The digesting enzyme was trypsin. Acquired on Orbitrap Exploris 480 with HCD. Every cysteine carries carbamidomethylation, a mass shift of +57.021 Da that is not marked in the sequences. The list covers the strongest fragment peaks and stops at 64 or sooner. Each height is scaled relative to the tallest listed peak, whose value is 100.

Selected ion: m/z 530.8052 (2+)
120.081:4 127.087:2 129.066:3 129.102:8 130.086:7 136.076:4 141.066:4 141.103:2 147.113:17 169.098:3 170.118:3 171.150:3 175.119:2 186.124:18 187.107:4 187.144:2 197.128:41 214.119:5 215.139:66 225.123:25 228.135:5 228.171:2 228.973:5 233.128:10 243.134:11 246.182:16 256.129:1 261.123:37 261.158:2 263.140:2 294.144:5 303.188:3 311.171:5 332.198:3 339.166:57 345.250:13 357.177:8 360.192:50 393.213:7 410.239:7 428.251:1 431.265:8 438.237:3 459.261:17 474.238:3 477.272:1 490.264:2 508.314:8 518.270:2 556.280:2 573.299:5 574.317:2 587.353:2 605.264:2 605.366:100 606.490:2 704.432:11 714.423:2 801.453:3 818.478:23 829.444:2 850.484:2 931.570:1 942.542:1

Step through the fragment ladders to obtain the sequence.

The precursor's neutral mass is 1059.596 Da, given m/z 530.8052 and charge 2+.

y ions, from the C-terminus, starting at water plus a proton (19.018):
y1 147.113: +128.095 = K
y2 246.182: +99.069 = V
y3 345.250: +99.068 = V
y4 508.314: +163.064 = Y
y5 605.366: +97.052 = P
y6 704.432: +99.066 = V
y7 818.478: +114.046 = N
y8 931.570: +113.092 = L/I
Gap between the last y ion and the whole peptide (MH+): 129.03 = E

b ladder from the N-terminus, baseline proton = 1.007:
b2 243.134: +242.127 = possibly E + L/I, or K + N
b3 357.177: +114.043 = N

Peptide matched to the spectrum: ELNVPYVVK, computed mass 1059.596 Da. Caveat: nothing in these steps tells L from I.

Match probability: 99%
Fragment ions: y1 +K = 147.113; y2 +V = 246.182; y3 +V = 345.250; y4 +Y = 508.314; y5 +P = 605.366; y5^2 = 303.188; y6 +V = 704.432; y7 +N = 818.478; y8 +L = 931.570; b2 +EL = 243.134; b3 +N = 357.177; y1-H2O = 129.102; y1-NH3 = 130.086; y2-H2O = 228.171; y7-NH3 = 801.453; b2-H2O = 225.123; b3-H2O = 339.166; b4-H2O = 438.237; a2 = 215.139; NV-CO internal = 186.124; VP internal = 197.128; NV internal = 214.119; LN internal = 228.135; PY-CO internal = 233.128; PY internal = 261.123; YV internal = 263.140; NVP internal = 311.171; VPY internal = 360.192; VPYV internal = 459.261; NVPY internal = 474.238; imm Y = 136.076